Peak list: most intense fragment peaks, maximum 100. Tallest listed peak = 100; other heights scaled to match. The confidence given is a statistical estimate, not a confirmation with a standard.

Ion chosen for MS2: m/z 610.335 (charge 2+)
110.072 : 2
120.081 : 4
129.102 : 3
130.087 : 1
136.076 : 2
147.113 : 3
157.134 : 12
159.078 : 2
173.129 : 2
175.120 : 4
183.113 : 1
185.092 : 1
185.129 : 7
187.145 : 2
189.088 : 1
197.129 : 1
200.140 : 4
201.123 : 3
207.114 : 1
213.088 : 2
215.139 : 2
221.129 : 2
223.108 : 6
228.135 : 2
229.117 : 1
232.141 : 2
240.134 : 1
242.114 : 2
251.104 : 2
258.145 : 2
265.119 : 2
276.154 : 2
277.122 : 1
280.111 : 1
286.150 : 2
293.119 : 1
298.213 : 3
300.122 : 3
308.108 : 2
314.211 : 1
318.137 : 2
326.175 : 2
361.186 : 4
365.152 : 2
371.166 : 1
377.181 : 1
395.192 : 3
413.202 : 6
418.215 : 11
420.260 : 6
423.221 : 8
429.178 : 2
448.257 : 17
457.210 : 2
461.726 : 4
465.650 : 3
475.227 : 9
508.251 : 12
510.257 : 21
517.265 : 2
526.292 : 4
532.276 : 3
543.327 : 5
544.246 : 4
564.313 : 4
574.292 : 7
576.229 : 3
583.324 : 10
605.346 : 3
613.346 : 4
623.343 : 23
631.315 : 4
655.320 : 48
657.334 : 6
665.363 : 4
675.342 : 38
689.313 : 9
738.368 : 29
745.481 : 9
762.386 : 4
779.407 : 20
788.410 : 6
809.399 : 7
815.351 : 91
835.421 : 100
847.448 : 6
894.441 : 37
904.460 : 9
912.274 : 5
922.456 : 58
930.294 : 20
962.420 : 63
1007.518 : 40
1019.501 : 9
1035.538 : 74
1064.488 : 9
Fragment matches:
mz,ion
147.113,y1+ +K
276.154,y2+ +E
423.221,y3+ +F
510.257,y4+ +S
623.343,y5+ +L
738.368,y6+ +D
835.421,y7+ +P
418.215,y7++
922.456,y8+ +S
461.726,y8++
1035.538,y9+ +L
185.129,b2+ +AI
298.213,b3+ +L
129.102,y1-H2O+
130.087,y1-NH3+
258.145,y2-H2O+
157.134,a2+
300.122,SPD internal
314.211,ILS internal
326.175,PDL internal
413.202,LSPD internal
689.313,PDLSFE internal
120.081,imm. F
Candidate peptides:
  AILSPDLSFEK (prob. 0.99)
Monoisotopic mass: 1218.6496 Da
Intensity explained: 39%
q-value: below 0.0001
Measured neutral mass: 1218.655 Da
Residues the ladder does not order: A1-I2

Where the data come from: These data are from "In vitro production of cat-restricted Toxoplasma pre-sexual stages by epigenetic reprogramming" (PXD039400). Species in the dataset: Homo sapiens and Toxoplasma gondii RH. The sample: strain: RH AP2XII-1 mAID / AP2XI-2 mAID; material: infected human foreskin fibroblast cells; genotype: AP2XII-1 and AP2XI-2 conditional double knockdown (auxin-inducible degron); treatment: indole-3-acetic acid (AP2 depletion); time: 48 h; medium: DMEM with 10% fetal bovine serum. Digestion was done with trypsin. The mass spectrometer was Q Exactive HF.